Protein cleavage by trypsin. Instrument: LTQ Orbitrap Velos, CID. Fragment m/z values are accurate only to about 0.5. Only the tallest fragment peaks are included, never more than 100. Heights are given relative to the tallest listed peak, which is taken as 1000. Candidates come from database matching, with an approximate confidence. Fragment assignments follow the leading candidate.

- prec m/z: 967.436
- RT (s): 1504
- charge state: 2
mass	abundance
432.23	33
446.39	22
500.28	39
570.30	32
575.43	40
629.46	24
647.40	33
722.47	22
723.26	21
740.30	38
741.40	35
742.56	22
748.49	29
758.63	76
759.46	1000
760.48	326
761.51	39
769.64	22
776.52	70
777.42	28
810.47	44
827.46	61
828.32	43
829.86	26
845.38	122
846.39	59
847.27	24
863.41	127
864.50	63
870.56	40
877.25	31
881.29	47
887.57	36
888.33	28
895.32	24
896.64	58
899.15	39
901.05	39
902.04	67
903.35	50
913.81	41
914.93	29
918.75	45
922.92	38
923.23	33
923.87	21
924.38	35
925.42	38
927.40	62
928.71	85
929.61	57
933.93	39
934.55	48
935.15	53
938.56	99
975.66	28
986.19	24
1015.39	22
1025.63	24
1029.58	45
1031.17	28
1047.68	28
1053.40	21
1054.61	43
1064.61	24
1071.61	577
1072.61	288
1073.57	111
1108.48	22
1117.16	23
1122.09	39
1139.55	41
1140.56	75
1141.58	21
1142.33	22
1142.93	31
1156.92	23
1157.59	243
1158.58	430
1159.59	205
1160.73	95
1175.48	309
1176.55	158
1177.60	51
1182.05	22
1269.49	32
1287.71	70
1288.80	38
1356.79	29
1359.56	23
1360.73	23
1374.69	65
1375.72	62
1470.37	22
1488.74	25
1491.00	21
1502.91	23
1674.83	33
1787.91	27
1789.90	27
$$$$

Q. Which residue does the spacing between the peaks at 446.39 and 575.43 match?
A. The peaks are 129.04 apart, matching glutamate (E) with residue mass 129.04.

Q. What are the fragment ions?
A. [(446.39, "y4+"), (575.43, "y5+"), (759.46, "y7+"), (887.57, "y8+"), (1071.61, "y10+"), (1158.58, "y11+"), (1287.71, "y12+"), (1374.69, "y13+"), (432.23, "b5+"), (647.40, "b7+"), (863.41, "b9+"), (1175.48, "b12+"), (1359.56, "b14+"), (1488.74, "b15+"), (1674.83, "b17+"), (1787.91, "b18+"), (870.56, "y8-NH3+"), (1054.61, "y10-NH3+"), (1140.56, "y11-H2O+"), (1356.79, "y13-H2O+"), (845.38, "b9-H2O+"), (1157.59, "b12-H2O+"), (760.48, "y7+ iso1"), (864.50, "b9+ iso1"), (1072.61, "y10+ iso1"), (1159.59, "y11+ iso1"), (1176.55, "b12+ iso1"), (1288.80, "y12+ iso1"), (1360.73, "b14+ iso1"), (1375.72, "y13+ iso1")]

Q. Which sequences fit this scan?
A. AADSSQSESPSQPSEADIK
Certainty: 0.99